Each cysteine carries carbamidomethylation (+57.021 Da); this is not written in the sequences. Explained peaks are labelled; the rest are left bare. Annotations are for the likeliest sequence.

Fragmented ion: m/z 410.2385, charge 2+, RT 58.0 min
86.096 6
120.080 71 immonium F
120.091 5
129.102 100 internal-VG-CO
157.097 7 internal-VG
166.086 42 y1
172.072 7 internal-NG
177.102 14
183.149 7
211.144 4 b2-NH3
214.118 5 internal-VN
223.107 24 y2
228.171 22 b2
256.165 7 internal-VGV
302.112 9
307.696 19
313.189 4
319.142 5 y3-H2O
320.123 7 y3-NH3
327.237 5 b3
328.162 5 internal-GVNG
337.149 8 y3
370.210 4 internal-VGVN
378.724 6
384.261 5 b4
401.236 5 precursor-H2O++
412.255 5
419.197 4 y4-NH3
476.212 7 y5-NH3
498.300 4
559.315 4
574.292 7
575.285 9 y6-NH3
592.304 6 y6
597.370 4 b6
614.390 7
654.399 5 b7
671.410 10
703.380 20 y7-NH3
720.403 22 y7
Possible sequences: {"VKVGVNGF": "almost certain"}
PTMs: none
Precursor mass error: -3.2 ppm
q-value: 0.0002
Residues whose order the peaks leave open: none

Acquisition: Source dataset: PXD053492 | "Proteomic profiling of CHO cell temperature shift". This one is from Cricetulus griseus. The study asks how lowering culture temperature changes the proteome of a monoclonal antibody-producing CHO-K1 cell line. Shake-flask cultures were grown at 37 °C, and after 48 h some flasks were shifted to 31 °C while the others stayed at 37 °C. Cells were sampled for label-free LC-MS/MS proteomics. Conditions of this sample: strain: CHO-K1 (monoclonal antibody producing); material: cells; medium: SFM-II; treatment: 37 °C (no shift). Proteins were digested with trypsin. Instrument: Orbitrap Eclipse (fragmentation by HCD).